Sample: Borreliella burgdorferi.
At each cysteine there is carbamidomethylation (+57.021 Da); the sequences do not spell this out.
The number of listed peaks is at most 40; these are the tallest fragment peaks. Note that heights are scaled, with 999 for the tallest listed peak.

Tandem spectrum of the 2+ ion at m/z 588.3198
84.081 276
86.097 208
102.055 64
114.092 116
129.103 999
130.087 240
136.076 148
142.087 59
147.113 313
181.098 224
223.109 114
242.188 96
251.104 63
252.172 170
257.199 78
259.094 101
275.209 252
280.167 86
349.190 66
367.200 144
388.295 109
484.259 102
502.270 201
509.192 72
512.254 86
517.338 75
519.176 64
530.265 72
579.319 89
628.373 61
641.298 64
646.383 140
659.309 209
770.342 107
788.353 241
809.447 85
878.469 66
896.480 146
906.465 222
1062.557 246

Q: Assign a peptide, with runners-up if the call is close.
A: IW[+15.9949]DDIEIKK (confidence 99%)

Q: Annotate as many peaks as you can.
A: 84.081 K-NH3 immonium, 86.097 L/I immonium, 102.055 E immonium, 129.103 y1-H2O, 130.087 y1-NH3, 147.113 y1, 257.199 y2-H2O, 275.209 y2, 388.295 y3, 517.338 y4, 579.319 p-H2O^2+, 641.298 b5-H2O, 659.309 b5, 770.342 b6-H2O, 788.353 b6, 1062.557 y8

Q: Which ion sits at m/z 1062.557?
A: The annotation at m/z 1062.557 is y8, which stands for the last 8 residues (WDDIEIKK), charge 1+.